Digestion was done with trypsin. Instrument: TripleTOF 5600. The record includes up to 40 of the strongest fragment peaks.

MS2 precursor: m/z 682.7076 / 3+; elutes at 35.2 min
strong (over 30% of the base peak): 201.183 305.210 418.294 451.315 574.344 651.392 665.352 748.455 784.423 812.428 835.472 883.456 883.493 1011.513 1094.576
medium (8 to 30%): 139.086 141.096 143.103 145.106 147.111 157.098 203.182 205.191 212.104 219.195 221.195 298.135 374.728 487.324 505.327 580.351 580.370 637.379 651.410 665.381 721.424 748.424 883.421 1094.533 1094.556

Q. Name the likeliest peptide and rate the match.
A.
* [iTRAQ8plex]-LSC[Carbamidomethyl]FAQTVSPAEK[iTRAQ8plex]: 99%

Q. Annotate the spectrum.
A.
m/z 298.135: int(PAE)
m/z 305.210: whole tag
m/z 374.728: y4++
m/z 418.294: b1+
m/z 451.315: y1+
m/z 487.324: b2-H2O+
m/z 505.327: b2+
m/z 580.370: y2+
m/z 651.392: y3+
m/z 665.352: b3+
m/z 748.455: y4+
m/z 784.423: a4+
m/z 812.428: b4+
m/z 835.472: y5+
m/z 883.456: b5+
m/z 1011.513: b6+
m/z 1094.556: b7-H2O+